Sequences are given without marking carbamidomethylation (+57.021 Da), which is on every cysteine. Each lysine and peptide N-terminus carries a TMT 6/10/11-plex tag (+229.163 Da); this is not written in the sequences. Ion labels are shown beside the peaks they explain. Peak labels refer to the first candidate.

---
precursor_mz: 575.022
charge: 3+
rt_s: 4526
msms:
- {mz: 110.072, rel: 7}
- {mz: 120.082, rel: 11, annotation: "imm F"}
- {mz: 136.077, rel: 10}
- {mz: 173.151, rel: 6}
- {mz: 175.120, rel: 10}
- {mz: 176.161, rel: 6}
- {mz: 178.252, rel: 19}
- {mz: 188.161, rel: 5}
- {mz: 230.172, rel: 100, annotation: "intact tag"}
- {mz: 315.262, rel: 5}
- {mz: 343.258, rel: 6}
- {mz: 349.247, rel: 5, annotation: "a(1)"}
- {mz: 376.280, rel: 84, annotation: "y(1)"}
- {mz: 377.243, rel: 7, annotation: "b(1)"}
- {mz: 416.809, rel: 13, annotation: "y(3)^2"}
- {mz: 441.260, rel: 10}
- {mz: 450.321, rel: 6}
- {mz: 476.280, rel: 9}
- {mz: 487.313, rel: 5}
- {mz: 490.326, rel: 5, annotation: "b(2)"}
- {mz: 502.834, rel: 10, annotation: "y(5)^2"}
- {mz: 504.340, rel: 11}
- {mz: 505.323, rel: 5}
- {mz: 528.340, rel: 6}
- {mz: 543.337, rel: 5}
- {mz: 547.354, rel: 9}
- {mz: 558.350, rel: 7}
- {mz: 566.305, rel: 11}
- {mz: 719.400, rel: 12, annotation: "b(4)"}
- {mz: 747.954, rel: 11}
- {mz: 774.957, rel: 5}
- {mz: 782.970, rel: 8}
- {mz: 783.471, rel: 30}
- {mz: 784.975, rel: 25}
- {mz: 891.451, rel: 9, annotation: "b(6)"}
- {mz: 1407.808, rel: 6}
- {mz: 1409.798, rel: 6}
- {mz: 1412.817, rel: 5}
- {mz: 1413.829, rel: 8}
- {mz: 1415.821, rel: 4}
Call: FLNDGDKVK
Probability correct: 0.98
Mods: only the fixed ones; Calculated monoisotopic mass: 1722.0285 Da; Intensity explained: 49%; Cleavages seen: 5 of 8; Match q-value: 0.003; From protein: Translation initiation factor IF-3 (infC, B8FZK0); Position in protein: 136-144; Taxon: Desulfitobacterium hafniense; Precursor neutral mass: 1722.044 Da; Residues whose order the peaks leave open: N3-D4, G5-D6, K7-V8

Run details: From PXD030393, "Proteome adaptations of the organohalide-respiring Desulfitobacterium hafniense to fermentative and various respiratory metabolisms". The specimen is from Desulfitobacterium hafniense DCB-2. The sample: strain: DCB-2; material: cells; extract: OFF-Gel peptide fraction; fraction: 07. Digestion was done with trypsin. The spectra come from Orbitrap Fusion Lumos, and fragmentation was by HCD.